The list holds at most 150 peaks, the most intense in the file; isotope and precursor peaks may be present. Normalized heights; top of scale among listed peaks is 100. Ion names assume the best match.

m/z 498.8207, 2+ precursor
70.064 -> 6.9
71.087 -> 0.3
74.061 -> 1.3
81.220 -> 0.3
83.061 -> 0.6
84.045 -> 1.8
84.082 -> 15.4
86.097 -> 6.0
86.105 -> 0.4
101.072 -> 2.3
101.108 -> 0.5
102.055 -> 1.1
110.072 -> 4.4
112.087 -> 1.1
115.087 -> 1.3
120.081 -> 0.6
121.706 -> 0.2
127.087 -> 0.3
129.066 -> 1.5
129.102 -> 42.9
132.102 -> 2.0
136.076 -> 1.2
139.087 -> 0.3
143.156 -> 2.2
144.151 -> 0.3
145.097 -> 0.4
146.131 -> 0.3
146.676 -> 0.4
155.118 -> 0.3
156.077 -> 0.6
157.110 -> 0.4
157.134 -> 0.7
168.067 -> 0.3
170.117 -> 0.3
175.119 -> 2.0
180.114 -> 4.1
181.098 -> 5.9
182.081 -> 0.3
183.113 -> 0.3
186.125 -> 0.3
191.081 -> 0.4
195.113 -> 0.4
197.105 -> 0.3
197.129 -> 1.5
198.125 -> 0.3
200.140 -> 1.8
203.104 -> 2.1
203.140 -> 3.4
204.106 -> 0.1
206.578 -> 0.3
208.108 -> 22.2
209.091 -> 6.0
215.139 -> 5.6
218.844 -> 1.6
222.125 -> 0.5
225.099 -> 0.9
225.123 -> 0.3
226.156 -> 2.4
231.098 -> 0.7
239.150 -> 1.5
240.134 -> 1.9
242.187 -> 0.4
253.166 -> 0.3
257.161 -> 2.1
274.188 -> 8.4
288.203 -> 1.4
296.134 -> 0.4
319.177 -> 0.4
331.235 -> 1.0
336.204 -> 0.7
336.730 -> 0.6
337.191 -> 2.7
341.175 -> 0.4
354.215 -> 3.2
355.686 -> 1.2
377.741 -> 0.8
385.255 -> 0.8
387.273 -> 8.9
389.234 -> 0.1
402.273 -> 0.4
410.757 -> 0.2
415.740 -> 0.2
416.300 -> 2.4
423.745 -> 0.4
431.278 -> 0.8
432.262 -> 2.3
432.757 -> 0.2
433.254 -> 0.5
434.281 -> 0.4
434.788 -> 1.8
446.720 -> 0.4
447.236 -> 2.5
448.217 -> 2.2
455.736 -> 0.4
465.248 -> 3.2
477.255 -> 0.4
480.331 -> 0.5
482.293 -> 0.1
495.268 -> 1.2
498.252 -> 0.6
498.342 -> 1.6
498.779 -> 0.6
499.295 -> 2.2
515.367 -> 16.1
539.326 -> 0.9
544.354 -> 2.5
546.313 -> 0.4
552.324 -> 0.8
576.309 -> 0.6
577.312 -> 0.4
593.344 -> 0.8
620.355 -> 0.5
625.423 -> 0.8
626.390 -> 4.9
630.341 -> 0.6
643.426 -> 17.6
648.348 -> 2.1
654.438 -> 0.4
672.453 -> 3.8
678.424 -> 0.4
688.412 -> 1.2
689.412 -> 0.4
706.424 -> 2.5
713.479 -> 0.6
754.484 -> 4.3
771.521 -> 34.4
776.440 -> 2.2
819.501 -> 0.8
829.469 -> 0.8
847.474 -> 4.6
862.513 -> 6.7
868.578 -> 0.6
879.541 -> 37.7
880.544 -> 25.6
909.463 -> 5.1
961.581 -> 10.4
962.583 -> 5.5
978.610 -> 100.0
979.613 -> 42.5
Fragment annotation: {"274.188": "y2", "387.273": "y3", "515.367": "y4", "643.426": "y5", "771.521": "y6", "868.578": "y7", "434.788": "y7^2+", "354.215": "b3", "257.161": "y2-17", "208.108": "b2-18", "209.091": "b2-17", "336.204": "b3-18", "337.191": "b3-17", "465.248": "b4-17", "593.344": "b5-17", "706.424": "b6-17", "431.278": "b7-18^2+", "101.072": "a1", "198.125": "a2", "226.156": "internal-PK", "242.187": "internal-KI", "385.255": "internal-KQK", "498.342": "internal-KQKI", "70.064": "P immonium", "84.045": "Q-17 immonium", "84.082": "K-17 immonium", "86.097": "L/I immonium", "101.108": "K immonium", "112.087": "R-17 immonium"}
Top hit: QPKQKIRV
Estimated confidence: 0.99

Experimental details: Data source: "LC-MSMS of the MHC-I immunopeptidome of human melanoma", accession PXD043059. Organism of origin: Homo sapiens. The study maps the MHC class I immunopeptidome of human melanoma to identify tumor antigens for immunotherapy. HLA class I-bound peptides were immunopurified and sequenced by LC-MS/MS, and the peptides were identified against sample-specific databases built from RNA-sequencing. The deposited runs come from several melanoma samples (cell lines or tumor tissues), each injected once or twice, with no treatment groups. Sample details: extract: MHC class I immunoprecipitated peptides. The spectra come from peptides that were not subjected to protease digestion. Instrument: orbitrap.